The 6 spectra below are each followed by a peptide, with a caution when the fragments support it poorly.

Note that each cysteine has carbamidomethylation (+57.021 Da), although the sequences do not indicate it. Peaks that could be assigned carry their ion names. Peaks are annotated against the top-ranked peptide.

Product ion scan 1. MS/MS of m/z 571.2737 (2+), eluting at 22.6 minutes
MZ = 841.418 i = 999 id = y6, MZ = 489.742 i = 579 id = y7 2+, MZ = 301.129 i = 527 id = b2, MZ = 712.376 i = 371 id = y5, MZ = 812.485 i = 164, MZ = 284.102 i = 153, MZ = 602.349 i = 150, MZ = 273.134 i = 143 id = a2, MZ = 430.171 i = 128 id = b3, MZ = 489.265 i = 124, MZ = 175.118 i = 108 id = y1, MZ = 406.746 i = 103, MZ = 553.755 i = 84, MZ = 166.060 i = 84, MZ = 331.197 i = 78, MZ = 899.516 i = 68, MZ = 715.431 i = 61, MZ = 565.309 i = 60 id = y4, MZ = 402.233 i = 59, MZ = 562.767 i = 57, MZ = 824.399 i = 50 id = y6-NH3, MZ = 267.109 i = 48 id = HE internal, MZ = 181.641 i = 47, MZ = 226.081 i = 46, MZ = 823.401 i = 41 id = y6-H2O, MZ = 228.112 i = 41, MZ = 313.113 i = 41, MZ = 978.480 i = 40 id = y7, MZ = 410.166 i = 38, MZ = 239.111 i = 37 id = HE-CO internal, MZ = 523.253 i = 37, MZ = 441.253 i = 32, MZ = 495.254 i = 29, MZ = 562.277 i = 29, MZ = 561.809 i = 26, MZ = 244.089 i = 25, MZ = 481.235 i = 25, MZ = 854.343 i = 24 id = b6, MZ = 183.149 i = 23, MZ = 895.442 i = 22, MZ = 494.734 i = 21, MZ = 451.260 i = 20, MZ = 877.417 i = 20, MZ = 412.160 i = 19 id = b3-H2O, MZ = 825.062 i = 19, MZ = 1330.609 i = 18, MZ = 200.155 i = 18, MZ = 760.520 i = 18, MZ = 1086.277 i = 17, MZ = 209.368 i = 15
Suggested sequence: YHEFNYIR
Estimated confidence: 99%

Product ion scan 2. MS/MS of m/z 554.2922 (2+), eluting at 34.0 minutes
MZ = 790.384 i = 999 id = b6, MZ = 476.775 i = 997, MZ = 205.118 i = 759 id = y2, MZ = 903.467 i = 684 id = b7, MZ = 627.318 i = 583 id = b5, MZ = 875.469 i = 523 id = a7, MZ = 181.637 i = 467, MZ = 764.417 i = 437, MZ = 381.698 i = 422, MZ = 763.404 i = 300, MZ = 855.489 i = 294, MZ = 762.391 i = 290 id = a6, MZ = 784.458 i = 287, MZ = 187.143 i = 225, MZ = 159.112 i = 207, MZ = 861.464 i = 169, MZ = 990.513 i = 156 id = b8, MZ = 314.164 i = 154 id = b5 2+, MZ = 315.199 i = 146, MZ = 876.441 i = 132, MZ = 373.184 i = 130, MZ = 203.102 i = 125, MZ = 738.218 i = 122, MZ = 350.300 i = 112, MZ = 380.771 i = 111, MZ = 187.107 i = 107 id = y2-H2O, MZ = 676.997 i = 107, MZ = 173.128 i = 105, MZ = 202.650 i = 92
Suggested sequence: ERINNYISV
Estimated confidence: 98%

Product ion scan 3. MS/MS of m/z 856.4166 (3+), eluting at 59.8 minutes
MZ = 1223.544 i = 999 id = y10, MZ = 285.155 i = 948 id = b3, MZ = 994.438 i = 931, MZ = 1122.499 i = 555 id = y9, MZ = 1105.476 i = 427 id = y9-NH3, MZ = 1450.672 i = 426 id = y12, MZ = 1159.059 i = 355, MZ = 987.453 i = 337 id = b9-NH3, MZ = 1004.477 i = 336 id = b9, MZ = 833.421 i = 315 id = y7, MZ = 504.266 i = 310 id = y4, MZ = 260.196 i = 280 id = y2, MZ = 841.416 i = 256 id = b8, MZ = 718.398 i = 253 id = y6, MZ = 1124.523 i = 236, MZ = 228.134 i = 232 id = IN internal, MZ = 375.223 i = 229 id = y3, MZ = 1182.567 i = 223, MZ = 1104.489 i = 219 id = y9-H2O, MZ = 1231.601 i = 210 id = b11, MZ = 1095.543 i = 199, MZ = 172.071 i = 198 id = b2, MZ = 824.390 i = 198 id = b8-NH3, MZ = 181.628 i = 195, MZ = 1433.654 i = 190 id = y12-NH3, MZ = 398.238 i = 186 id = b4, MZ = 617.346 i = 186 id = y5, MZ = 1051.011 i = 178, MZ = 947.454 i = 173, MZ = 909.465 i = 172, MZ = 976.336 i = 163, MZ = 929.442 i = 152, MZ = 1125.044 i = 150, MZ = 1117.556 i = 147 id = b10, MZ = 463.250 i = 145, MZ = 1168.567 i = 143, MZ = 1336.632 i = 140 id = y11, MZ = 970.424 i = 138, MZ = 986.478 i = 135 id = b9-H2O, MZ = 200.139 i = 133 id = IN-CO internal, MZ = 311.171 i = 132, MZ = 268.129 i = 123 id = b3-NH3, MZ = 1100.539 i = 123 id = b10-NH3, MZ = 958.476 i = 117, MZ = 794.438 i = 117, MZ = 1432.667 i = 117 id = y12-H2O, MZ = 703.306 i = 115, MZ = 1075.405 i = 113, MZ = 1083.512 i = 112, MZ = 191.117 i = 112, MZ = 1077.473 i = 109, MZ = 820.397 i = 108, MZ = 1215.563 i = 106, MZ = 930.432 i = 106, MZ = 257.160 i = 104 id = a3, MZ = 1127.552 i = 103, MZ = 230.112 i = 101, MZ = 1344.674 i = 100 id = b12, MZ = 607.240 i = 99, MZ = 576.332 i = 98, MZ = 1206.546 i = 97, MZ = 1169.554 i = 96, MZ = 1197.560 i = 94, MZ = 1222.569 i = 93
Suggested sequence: NGLLSNNQYINLTQ[Deamidated]CDTLEDLK
Estimated confidence: 75%
Lower-ranked matches: other, probability 25%

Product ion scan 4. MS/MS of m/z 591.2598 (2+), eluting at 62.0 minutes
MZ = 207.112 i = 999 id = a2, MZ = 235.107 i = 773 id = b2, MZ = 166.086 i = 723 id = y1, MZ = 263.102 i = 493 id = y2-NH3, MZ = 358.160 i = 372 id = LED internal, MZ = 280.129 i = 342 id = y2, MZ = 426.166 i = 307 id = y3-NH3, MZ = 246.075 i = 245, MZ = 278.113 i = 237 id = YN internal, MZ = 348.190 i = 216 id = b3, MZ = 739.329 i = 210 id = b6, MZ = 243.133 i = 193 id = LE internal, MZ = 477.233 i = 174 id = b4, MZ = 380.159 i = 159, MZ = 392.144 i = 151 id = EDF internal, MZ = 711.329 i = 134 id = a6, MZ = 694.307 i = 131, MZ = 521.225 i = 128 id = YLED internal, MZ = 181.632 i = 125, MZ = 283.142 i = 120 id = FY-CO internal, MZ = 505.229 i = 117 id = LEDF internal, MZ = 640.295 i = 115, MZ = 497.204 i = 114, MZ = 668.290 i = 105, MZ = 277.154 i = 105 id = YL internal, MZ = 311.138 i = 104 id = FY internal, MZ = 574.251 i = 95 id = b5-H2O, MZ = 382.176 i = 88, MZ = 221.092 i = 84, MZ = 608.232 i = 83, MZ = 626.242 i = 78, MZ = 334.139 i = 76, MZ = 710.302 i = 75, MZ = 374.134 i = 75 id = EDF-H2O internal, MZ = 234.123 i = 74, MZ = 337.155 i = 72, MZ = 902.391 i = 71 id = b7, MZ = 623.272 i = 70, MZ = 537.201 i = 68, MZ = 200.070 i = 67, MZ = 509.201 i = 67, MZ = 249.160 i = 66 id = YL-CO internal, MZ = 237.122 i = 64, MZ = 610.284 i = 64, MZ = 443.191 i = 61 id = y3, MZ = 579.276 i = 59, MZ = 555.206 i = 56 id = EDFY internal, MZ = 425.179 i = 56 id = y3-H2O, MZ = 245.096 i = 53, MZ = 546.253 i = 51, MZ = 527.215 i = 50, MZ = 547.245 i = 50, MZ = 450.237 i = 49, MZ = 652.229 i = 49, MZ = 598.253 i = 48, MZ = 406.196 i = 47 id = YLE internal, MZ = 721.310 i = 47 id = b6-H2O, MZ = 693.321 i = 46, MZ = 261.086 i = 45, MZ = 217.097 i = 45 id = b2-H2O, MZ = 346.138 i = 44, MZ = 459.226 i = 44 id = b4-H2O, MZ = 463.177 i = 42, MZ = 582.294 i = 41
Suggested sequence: AYLEDFYNF
Estimated confidence: 99%

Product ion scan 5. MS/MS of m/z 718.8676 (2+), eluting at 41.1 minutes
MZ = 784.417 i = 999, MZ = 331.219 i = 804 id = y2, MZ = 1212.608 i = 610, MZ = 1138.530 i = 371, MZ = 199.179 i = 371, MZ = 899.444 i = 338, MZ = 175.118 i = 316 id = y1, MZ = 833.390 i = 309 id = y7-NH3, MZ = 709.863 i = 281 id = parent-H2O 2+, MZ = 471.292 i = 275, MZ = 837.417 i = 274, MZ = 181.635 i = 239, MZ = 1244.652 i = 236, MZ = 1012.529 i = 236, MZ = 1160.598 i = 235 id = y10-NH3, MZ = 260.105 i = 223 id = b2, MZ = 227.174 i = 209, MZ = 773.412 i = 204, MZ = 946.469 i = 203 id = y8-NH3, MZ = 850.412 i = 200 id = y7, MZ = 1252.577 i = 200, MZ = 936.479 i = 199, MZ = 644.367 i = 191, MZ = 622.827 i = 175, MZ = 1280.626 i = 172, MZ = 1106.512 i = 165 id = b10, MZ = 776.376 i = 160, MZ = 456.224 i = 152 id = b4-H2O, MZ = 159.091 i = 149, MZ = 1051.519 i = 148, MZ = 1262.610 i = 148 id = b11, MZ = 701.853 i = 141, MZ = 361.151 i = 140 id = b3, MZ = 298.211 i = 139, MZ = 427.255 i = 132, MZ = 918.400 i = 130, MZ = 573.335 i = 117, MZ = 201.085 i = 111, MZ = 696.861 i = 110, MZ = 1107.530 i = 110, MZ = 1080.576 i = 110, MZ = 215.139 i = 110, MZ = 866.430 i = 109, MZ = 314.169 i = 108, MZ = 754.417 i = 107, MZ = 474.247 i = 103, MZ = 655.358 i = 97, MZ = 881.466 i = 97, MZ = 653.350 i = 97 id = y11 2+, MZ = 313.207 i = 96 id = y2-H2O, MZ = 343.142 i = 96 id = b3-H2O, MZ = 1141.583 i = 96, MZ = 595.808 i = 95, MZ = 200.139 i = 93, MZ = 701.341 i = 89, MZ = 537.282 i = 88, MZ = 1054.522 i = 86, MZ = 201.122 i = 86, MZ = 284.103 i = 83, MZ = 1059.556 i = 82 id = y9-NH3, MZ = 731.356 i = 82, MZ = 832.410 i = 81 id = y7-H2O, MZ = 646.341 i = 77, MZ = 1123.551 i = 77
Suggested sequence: MQTLLGFEADRR
Estimated confidence: 99%

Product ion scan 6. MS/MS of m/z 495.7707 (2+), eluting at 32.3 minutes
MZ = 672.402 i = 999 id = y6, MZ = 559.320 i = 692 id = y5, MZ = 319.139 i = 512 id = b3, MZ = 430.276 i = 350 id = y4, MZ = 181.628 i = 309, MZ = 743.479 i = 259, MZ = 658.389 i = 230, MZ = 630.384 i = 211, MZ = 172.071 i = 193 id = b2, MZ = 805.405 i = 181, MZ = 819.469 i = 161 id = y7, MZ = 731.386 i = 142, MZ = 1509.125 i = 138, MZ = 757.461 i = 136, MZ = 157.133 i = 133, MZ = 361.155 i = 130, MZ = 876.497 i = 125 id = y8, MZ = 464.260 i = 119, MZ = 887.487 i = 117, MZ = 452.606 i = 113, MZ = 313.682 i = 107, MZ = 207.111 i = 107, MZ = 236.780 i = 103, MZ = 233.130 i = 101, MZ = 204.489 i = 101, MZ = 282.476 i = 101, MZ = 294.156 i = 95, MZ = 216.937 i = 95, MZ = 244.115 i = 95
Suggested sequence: NGFIEGVVR
Estimated confidence: 99%

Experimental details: Organism: Saccharomyces cerevisiae. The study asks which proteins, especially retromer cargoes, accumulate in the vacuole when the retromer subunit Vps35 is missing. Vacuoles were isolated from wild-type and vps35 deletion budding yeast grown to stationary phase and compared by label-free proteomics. Digestion: trypsin. Instrument = Orbitrap Eclipse; fragmentation = HCD.